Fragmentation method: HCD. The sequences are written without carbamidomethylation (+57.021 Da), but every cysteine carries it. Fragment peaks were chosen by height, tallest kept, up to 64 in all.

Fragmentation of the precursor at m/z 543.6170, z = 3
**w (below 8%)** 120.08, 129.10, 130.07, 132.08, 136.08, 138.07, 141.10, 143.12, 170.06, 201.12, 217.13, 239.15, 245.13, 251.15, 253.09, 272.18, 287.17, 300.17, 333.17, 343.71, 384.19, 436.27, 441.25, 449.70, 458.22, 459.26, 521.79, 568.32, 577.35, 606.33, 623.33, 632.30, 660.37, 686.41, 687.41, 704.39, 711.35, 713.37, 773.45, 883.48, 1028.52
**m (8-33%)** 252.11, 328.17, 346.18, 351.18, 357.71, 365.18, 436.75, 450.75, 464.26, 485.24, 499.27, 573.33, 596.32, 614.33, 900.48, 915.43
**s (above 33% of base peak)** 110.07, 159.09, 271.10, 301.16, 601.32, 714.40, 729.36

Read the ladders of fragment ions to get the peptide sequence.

Since the precursor at m/z 543.6170 has charge 3+, its neutral mass is 1627.829 Da.

y fragments, read from the C-terminus, starting with one water and one proton (19.018):
y2 271.10: +252.08 = possibly D + H
y3 384.19: +113.09 = L/I
y4 485.24: +101.05 = T
y5 632.30: +147.06 = F
y6 729.36: +97.06 = P
y7 915.43: +186.07 = W
y8 1028.52: +113.09 = L/I
From the final y ion to the whole peptide (MH+): 600.32 = a stretch that the mass alone does not identify

b-ion series, N-terminus onward, starting at 1.007 (a proton):
b2 252.11: +251.10 = possibly H + N
b3 351.18: +99.07 = V
b4 464.26: +113.08 = L/I
b5 601.32: +137.06 = H
b6 714.40: +113.08 = L/I
b7 900.48: +186.08 = W

These steps get as far as <251.10>VLHLWPFTL<252.08>, leaving the gaps open. L is written for L/I.

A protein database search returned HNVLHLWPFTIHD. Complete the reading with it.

251.10 Da is HN, whose residues add up to 251.102.
252.08 Da is HD, whose residues add up to 252.086.
Its calculated mass is 1627.826 Da, and the precursor gives 1627.829.

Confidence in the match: 0.99
Interpreted peaks: y2 at 271.10, y3 at 384.19, y4 at 485.24, y5 at 632.30, y6 at 729.36, y6++ at 365.18, y7 at 915.43, y7++ at 458.22, y8 at 1028.52, b2 at 252.11, b3 at 351.18, b4 at 464.26, b5 at 601.32, b5++ at 301.16, b6 at 714.40, b6++ at 357.71, b7 at 900.48, b7++ at 450.75, b8++ at 499.27, b10++ at 623.33, y2-H2O at 253.09, b3-H2O at 333.17, b10-H2O++ at 614.33, a4 at 436.27, a5 at 573.33, a6 at 686.41, internal-PF-CO at 217.13, internal-PF at 245.13, internal-LH at 251.15, internal-LW-CO at 272.18, internal-LW at 300.17, internal-PFT-H2O at 328.17, internal-PFT at 346.18, internal-PFTIH at 596.32, Imm-H at 110.07, Imm-F at 120.08, Imm-W at 159.09